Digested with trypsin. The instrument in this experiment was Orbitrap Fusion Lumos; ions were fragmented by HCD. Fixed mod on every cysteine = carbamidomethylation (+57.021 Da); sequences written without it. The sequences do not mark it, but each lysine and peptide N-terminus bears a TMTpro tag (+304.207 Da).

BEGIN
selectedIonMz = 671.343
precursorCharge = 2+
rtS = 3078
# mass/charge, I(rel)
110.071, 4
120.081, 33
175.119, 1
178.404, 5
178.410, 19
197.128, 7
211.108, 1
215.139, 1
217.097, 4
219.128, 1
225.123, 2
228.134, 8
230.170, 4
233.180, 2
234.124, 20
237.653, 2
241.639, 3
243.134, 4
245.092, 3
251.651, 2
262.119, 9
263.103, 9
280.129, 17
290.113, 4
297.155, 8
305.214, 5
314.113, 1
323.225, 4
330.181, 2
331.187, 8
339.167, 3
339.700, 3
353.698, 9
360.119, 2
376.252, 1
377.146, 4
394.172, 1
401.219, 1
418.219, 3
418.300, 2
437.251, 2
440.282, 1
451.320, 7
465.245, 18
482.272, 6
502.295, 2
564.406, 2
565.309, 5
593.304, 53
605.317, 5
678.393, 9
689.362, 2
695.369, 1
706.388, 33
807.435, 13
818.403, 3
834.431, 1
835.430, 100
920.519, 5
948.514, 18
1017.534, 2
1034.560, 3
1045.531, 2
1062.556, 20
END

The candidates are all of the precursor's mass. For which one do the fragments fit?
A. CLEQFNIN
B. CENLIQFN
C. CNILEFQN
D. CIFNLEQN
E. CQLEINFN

Option E. Number of matched b and y ions: 2 for A, 3 for B, 1 for C, 1 for D and 8 for E.

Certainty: 99%
Matched peaks: y2 (280.129) | y3 (394.172) | b1 (465.245) | b2 (593.304) | b3 (706.388) | b4 (835.430) | b5 (948.514) | b6 (1062.556) | y2-H2O (262.119) | y2-NH3 (263.103) | y3-NH3 (377.146) | b3-NH3 (689.362) | b4-NH3 (818.403) | b6-NH3 (1045.531) | a1 (437.251) | a2 (565.309) | a3 (678.393) | a4 (807.435) | a5 (920.519) | a6 (1034.560) | internal LE-CO (215.139) | internal LE-H2O (225.123) | internal IN (228.134) | internal LE (243.134) | imm F (120.081) | intact tag (305.214)